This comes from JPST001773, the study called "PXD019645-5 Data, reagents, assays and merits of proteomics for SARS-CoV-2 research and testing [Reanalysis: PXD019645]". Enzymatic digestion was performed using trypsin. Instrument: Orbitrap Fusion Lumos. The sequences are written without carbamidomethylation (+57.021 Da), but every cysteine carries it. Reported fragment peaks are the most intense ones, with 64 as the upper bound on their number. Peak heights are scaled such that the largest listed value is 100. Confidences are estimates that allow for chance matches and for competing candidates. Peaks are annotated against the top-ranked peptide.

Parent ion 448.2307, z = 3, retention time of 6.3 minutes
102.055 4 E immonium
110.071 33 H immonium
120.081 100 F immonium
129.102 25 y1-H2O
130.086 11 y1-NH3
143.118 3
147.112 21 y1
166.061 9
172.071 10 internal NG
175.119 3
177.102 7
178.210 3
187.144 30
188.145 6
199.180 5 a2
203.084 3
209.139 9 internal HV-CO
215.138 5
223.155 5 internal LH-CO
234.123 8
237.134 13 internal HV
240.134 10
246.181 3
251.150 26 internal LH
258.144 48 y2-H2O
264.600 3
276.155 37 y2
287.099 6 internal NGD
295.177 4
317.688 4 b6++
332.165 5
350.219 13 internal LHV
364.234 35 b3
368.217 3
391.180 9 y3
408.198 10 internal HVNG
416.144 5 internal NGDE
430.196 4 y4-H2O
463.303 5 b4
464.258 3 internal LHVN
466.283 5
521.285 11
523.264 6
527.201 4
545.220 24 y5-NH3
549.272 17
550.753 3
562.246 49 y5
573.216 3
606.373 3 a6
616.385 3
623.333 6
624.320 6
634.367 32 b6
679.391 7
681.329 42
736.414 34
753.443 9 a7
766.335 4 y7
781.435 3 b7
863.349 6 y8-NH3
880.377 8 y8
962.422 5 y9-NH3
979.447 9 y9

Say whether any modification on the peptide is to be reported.
No modifications to list.

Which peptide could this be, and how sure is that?
* ILHVNGFNGDEK (95%)

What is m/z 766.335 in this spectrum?
That's y7 at m/z 766.335, in other words the last 7 residues (GFNGDEK), charge 1+.

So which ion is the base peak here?
m/z 120.081: F immonium, the immonium ion of phenylalanine.

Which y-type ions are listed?
y1, y2, y3, y5, y7, y8 and y9.

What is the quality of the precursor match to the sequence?
The m/z calculates to 448.2298, so the error is +1.9 ppm.